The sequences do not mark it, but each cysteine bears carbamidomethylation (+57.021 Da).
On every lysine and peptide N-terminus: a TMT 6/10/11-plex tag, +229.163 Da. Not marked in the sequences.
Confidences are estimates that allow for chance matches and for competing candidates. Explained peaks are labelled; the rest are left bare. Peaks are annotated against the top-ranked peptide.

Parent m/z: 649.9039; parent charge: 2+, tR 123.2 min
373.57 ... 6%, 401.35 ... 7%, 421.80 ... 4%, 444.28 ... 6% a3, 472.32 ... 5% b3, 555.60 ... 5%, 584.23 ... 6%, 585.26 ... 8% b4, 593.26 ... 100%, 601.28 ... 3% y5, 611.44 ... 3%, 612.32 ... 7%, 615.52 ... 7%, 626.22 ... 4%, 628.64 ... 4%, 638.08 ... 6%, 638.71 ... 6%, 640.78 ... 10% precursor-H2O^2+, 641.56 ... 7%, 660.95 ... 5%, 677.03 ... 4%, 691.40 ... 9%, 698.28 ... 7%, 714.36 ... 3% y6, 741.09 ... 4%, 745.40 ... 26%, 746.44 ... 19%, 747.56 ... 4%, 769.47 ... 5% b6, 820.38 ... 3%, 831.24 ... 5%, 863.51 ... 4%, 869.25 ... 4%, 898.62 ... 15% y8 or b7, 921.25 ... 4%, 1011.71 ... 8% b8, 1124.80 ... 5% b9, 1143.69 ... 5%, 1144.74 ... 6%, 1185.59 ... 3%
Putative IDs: {"GNAIIAELLR": 0.99}
Modifications: only the fixed ones | Elemental formula: C55[13C]4H104N15[15N]O16 | Precursor mass error: +0.9 ppm | Matched intensity: 19% | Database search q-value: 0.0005 | Measured neutral mass: 1297.793 Da | Residues the ladder does not order: G1-A3, E7-L8

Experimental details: Biological source: Paratrimastix pyriformis. Experimental condition: material: cells; tmt channels: differential centrifugation subcellular fractions (LOPIT). Proteolysis: trypsin. Run on Orbitrap Fusion, fragmented with CID. Fragments were measured at unit resolution, so match them within 0.5 m/z.